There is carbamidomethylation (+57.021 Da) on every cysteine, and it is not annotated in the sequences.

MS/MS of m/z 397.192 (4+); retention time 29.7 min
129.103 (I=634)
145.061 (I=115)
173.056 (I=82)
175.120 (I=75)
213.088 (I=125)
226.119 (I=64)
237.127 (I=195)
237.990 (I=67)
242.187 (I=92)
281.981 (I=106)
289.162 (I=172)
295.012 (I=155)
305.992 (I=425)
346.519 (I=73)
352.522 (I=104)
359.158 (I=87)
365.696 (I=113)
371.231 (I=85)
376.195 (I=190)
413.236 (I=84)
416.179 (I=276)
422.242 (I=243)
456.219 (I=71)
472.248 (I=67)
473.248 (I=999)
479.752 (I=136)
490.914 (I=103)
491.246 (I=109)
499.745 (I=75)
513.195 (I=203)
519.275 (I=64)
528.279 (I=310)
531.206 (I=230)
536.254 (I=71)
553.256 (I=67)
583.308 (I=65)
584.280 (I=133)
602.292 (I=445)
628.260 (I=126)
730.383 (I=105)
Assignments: 145.061 -> a2; 173.056 -> b2; 175.120 -> y1; 213.088 -> int DP; 237.127 -> y4(2+); 242.187 -> int LK; 289.162 -> y2; 352.522 -> y9(3+); 359.158 -> int DKD; 365.696 -> y6(2+); 371.231 -> int LKE; 376.195 -> y3; 413.236 -> y7-H2O(2+); 416.179 -> b4; 422.242 -> y7(2+); 456.219 -> y4-NH3; 473.248 -> y4; 479.752 -> y8(2+); 490.914 -> y13(3+); 491.246 -> y13(3+)+i; 513.195 -> b5-H2O; 519.275 -> y9-H2O(2+); 528.279 -> y9(2+); 531.206 -> b5; 583.308 -> int PDLKE; 584.280 -> y5-H2O; 602.292 -> y5; 628.260 -> b6; 730.383 -> y6
Peptide: N[Deamidated]GDKDPDLKEPSNR
Confidence in the match: 0.99
Elemental formula: C64H104N20O27 | Share of listed intensity explained: 74% | Order not fixed by the main ion series: D3-K4

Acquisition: The specimen is from Homo sapiens. The proteins were cleaved with trypsin. Fragmented using HCD.